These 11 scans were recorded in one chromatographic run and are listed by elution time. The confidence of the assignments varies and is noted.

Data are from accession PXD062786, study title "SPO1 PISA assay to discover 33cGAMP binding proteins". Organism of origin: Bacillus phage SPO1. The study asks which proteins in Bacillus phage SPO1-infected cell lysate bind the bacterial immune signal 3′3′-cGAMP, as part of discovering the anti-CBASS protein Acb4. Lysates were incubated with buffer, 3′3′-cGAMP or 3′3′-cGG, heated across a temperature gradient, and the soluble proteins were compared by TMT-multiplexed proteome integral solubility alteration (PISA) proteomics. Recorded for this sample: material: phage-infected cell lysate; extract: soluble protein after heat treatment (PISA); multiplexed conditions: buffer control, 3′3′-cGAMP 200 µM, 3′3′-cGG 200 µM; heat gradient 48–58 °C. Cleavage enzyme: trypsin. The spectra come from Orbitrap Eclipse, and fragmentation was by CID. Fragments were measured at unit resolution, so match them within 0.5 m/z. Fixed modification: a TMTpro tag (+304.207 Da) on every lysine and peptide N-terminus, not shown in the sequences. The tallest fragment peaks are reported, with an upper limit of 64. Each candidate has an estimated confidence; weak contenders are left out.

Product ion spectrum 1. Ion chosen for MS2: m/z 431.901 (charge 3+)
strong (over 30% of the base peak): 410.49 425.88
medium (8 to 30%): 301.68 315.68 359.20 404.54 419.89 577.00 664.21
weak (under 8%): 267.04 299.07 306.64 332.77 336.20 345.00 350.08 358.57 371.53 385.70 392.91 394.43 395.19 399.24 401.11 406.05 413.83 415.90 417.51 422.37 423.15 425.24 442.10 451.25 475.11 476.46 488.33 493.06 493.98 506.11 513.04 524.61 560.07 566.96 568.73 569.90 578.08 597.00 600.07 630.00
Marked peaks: y3 +M(+15.99)AR 392.91 | y4 +I 506.11 | y5 +A 577.00 | y6 +S 664.21 | b2 +TS 493.06 | b3++ +H 315.68 | b4++ +S 359.20 | b5++ +A 394.43 | b2-H2O 475.11 | prec-H2O+++ 425.88 | b2 isotope 493.98 | y5 isotope 578.08
Likeliest peptide: TSHSAIM(+15.99)AR
Confidence in the match: secure, 99%
Elemental formula: C47[13C]7H93N15[15N]2O17S
Calculated mass: 1292.6832 Da
Matched intensity: 52%
Measured neutral mass: 1292.681 Da

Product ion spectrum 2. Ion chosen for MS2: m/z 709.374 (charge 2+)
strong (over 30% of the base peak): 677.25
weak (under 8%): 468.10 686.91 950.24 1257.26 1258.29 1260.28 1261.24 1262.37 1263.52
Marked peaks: none
Likeliest peptide: YVM(+15.99)SVGATNR
Confidence in the match: uncertain, 60%
Measured neutral mass: 1416.733 Da

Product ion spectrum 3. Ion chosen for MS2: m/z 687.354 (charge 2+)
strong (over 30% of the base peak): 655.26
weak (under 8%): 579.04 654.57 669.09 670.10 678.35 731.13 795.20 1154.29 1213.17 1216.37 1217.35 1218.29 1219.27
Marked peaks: y5 579.04 | prec-H2O++ 678.35
Likeliest peptide: TM(+15.99)IESGYPR
Confidence in the match: uncertain, 60%
Measured neutral mass: 1372.693 Da

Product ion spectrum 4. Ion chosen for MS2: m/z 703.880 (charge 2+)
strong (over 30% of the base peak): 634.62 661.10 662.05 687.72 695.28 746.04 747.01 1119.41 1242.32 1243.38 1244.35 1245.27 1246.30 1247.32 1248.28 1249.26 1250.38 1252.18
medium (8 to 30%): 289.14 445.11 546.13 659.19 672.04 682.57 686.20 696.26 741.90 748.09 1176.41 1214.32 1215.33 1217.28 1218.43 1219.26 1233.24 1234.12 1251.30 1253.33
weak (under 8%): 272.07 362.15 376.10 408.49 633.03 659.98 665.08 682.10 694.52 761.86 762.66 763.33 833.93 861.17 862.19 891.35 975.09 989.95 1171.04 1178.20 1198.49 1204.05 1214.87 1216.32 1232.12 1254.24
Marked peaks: y2 +NR 289.14 | y7 746.04 | y8 +D 861.17 | b1 +G 362.15 | b3 +AL 546.13 | b4 +D 661.10 | y2-NH3 272.07 | b10-H2O 1214.32 | a4 633.03 | a7 862.19
Likeliest peptide: GALDTAGVENR
Confidence in the match: probable, 90%
Elemental formula: C52[13C]7H100N16[15N]2O21
Calculated mass: 1405.7486 Da
Matched intensity: 10%
Measured neutral mass: 1405.745 Da

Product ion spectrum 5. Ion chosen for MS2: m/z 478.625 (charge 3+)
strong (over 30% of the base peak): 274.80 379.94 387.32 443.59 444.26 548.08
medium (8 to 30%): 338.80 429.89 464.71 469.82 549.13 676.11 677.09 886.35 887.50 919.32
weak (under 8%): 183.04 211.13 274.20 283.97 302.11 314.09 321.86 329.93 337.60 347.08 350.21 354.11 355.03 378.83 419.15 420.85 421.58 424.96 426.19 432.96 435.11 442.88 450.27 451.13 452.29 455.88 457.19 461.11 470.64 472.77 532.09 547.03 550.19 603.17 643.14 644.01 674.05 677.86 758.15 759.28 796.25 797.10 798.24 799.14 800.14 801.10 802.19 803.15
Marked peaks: y1 +K 451.13 | y2 +P 548.08 | y2++ 274.80 | y4++ +PL 379.94 | y5++ +E 444.26 | b2 +NQ 547.03 | b3 +E 676.11 | b3++ 338.80 | b4++ +P 387.32 | b5 +L 886.35 | b5++ 443.59 | y1 isotope 452.29 | y2 isotope 549.13 | b3 isotope 677.09
Likeliest peptide: NQEPLPK
Confidence in the match: secure, 98%
Elemental formula: C52[13C]14H110N12[15N]4O18
Calculated mass: 1432.8535 Da
Matched intensity: 69%
Measured neutral mass: 1432.853 Da

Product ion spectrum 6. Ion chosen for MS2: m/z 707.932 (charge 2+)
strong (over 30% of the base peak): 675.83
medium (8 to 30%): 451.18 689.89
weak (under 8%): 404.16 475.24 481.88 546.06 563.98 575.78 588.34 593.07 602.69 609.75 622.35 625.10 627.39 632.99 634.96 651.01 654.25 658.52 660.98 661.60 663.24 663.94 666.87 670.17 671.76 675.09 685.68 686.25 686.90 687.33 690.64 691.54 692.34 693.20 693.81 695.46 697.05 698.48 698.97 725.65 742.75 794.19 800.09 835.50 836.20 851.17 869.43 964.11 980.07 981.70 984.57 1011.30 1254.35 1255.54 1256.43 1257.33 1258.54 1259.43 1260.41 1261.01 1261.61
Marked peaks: y1 +K 451.18 | y2 +L 563.98 | y7 1011.30 | b1 +V 404.16 | b7 964.11
Likeliest peptide: VAASM(+15.99)ALK
Confidence in the match: probable, 90%
Elemental formula: C50[13C]14H113N11[15N]4O17S
Calculated mass: 1413.8511 Da
Matched intensity: 9%
Measured neutral mass: 1413.849 Da

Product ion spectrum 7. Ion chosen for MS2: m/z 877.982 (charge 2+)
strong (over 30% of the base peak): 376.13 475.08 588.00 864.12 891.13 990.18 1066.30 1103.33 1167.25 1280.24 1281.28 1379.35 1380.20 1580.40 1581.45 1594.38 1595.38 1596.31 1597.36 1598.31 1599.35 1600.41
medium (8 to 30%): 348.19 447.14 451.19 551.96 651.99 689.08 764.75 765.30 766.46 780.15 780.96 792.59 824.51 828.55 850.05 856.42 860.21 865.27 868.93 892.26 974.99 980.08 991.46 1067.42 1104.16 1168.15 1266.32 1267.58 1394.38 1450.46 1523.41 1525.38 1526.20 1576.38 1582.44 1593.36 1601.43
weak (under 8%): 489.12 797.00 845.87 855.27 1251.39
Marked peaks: y4 489.12 | y5 +Y 651.99 | y6 +L 765.30 | y7 +V 864.12 | y9 +SD 1066.30 | y10 +T 1167.25 | y11 +L 1280.24 | y12 +V 1379.35 | b1 +A 376.13 | b2 +V 475.08 | b3 +L 588.00 | b4 +T 689.08 | b6 +SD 891.13 | b7 +V 990.18 | b8 +L 1103.33 | b9 +Y 1266.32 | b10 +Q 1394.38 | b12 +AD 1580.40 | a2 447.14 | prec-H2O++ 868.93 | y7 isotope 865.27 | b6 isotope 892.26 | y9 isotope 1067.42 | b8 isotope 1104.16 | y10 isotope 1168.15 | y11 isotope 1281.28 | y12 isotope 1380.20 | b12 isotope 1581.45
Likeliest peptide: AVLTSDVLYQADR
Confidence in the match: secure, 99%
Elemental formula: C71[13C]7H128N18[15N]2O25
Calculated mass: 1753.9535 Da
Matched intensity: 57%
Measured neutral mass: 1753.949 Da

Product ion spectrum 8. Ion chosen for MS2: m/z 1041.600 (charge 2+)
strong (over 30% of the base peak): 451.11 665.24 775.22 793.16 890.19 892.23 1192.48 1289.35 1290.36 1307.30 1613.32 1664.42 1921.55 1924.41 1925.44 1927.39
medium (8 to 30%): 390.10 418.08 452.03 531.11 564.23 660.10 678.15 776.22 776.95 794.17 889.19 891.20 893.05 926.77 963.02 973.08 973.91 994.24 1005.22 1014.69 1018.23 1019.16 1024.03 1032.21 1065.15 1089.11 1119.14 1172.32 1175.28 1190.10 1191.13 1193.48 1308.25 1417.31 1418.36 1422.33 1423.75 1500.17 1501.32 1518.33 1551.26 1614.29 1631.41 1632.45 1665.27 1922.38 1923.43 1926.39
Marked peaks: y1 +K 451.11 | y2 +L 564.23 | y3 +T 665.24 | y4 +Q 793.16 | y5 +V 892.23 | y8 +QTA 1192.48 | y9 +D 1307.30 | y10 +D 1422.33 | y12 +LE 1664.42 | b1 +I 418.08 | b2 +L 531.11 | b3 +E 660.10 | b4 +D 775.22 | b5 +D 890.19 | b6 +Q 1018.23 | b7 +T 1119.14 | b9 +AV 1289.35 | b10 +Q 1417.31 | b11 +T 1518.33 | b12 +L 1631.41 | b8-H2O 1172.32 | a1 390.10 | prec-H2O++ 1032.21 | y1 isotope 452.03 | b4 isotope 776.22 | y4 isotope 794.17 | b5 isotope 891.20 | y5 isotope 893.05 | b6 isotope 1019.16 | y8 isotope 1193.48 | b9 isotope 1290.36 | y9 isotope 1308.25 | b10 isotope 1418.36 | b12 isotope 1632.45 | y12 isotope 1665.27
Likeliest peptide: ILEDDQTAVQTLK
Confidence in the match: secure, 99%
Elemental formula: C79[13C]14H158N18[15N]4O30
Calculated mass: 2081.1865 Da
Matched intensity: 65%
Measured neutral mass: 2081.185 Da

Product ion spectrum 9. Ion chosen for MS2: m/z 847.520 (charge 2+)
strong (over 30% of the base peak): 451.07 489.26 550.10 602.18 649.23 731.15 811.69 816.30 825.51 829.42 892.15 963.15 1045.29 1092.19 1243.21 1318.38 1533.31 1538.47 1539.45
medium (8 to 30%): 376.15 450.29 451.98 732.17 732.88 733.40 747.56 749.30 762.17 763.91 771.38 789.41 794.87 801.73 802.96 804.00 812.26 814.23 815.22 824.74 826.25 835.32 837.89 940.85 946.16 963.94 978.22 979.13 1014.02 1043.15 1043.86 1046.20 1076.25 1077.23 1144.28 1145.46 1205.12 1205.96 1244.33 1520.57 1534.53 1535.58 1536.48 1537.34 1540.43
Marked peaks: y1 +K 451.07 | y2 +V 550.10 | y3 +V 649.23 | y5 +AD 835.32 | y6 +G 892.15 | y7 +A 963.15 | y8 +E 1092.19 | y10 +LI 1318.38 | b1 +A 376.15 | b2 +L 489.26 | b3 +I 602.18 | b4 +E 731.15 | b8 1045.29 | b9 +V 1144.28 | y1 isotope 451.98 | b4 isotope 732.17 | b8 isotope 1046.20 | b9 isotope 1145.46
Likeliest peptide: ALIEAGADVVK
Confidence in the match: secure, 99%
Elemental formula: C64[13C]14H134N14[15N]4O22
Calculated mass: 1693.0271 Da
Matched intensity: 40%
Measured neutral mass: 1693.025 Da

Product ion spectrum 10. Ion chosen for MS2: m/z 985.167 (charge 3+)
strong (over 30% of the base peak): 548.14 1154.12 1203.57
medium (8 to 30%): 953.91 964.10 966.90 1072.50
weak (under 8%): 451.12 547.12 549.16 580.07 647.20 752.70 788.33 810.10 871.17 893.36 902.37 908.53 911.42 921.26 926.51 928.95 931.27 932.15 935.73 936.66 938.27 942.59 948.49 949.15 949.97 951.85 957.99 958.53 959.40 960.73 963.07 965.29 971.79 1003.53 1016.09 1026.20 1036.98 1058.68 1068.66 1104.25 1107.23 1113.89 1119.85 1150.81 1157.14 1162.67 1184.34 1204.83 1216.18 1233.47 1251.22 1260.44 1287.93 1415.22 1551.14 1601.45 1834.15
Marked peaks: y1 +K 451.12 | y2 +P 548.14 | y8 1233.47 | y14++ 958.53 | b2 +NQ 547.12 | b14++ 966.90 | b16++ +VL 1072.50 | b17++ +Y 1154.12 | b18++ +V 1203.57 | y2 isotope 549.16
Likeliest peptide: NQQESM(+15.99)FEGDYANPVLYVPK
Confidence in the match: probable, 90%
Elemental formula: C120[13C]14H203N27[15N]4O41S
Calculated mass: 2952.4825 Da
Matched intensity: 54%
Measured neutral mass: 2952.479 Da

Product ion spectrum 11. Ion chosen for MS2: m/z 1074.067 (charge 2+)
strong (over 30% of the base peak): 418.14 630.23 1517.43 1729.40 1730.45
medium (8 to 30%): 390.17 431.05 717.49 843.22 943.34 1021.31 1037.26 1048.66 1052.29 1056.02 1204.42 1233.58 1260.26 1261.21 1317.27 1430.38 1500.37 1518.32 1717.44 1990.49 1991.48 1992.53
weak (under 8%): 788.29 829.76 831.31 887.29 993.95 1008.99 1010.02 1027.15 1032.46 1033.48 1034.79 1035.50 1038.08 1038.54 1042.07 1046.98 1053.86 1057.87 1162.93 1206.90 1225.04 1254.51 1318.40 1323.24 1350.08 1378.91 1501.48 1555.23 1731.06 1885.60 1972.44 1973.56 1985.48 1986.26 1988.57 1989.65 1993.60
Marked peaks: y7 943.34 | y10 +STE 1260.26 | y12 +QE 1517.43 | y14 +PD 1729.40 | b1 +L 418.14 | b3 +PD 630.23 | b5 +QE 887.29 | b8 +STE 1204.42 | b9 +L 1317.27 | b10 +I 1430.38 | y12-NH3 1500.37 | a1 390.17 | y10 isotope 1261.21 | b9 isotope 1318.40 | y12-NH3 isotope 1501.48 | y12 isotope 1518.32 | y14 isotope 1730.45
Likeliest peptide: LPDQESTELIWQIDR
Confidence in the match: probable, 90%
Elemental formula: C89[13C]7H152N22[15N]2O31
Calculated mass: 2146.1231 Da
Matched intensity: 54%
Measured neutral mass: 2146.119 Da